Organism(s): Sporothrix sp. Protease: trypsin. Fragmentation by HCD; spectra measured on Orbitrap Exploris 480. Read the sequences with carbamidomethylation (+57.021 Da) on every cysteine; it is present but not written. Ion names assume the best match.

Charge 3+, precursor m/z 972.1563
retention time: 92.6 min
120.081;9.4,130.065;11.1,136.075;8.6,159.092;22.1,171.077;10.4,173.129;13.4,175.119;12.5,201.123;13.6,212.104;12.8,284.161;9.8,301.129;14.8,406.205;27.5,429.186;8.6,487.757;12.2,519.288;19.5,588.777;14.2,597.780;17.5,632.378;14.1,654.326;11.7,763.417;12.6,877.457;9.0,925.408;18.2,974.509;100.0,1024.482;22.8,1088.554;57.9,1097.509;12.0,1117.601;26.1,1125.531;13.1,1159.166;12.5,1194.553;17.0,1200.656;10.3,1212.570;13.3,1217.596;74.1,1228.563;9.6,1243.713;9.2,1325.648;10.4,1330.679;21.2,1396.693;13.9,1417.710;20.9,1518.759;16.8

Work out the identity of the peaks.
175.119 = y1 +R | 406.205 = y4 +SGS | 519.288 = y5 +L | 632.378 = y6 +L | 763.417 = y7 +M | 877.457 = y8 +N | 974.509 = y9 +P | 487.757 = y9++ | 1088.554 = y10 +N | 1217.596 = y11 +E | 1330.679 = y12 +I | 1417.710 = y13 +S | 1518.759 = y14 +T | 925.408 = b9 | 1024.482 = b10 +V | 1125.531 = b11 +T | 1212.570 = b12 +S | 1325.648 = b13 +L | 1396.693 = b14 +A | 1194.553 = b12-H2O | 597.780 = b12-H2O++ | 654.326 = b13-H2O++ | 173.129 = int. VT-CO | 201.123 = int. VT | 212.104 = int. NP | 159.092 = imm. W

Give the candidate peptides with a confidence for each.
- GTLEGHSGWVTSLATSIENPNMLLSGSR | 0.99